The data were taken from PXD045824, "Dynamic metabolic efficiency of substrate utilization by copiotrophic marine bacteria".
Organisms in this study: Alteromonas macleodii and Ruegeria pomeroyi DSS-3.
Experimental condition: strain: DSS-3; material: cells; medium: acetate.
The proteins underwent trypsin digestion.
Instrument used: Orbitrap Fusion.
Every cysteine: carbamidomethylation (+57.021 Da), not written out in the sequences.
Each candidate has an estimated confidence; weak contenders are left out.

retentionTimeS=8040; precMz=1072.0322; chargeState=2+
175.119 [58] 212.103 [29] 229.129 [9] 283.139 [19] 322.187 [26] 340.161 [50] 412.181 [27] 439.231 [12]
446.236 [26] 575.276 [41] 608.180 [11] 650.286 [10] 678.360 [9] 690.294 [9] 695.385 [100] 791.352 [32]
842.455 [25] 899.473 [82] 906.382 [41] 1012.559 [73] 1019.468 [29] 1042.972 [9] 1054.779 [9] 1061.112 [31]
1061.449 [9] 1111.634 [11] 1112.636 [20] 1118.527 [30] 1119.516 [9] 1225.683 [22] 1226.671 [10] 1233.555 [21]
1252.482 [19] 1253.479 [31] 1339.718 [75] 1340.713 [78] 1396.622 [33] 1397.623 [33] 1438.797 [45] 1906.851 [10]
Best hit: SDYPNQVNNVLGFPYLFR, 0.99
Mods: none
Molecular formula: C100H143N25O28
Error: -1.7 ppm
Share of listed intensity explained: 57%
Bond coverage: 10 of 17
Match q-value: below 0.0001
Organism: Ruegeria pomeroyi
Precursor neutral mass: 2142.050 Da
Order not shown by the fragments: S1-Q6, P14-L16
Interpreted peaks:
695.385 y5
899.473 y7
1340.713 y11 13C
1339.718 y11
1012.559 y8
175.119 y1
340.161 int PNQ
1438.797 y12
212.103 int PN
322.187 y2
842.455 y6
1225.683 y10
439.231 int PNQV
1111.634 y9
678.360 y5-NH3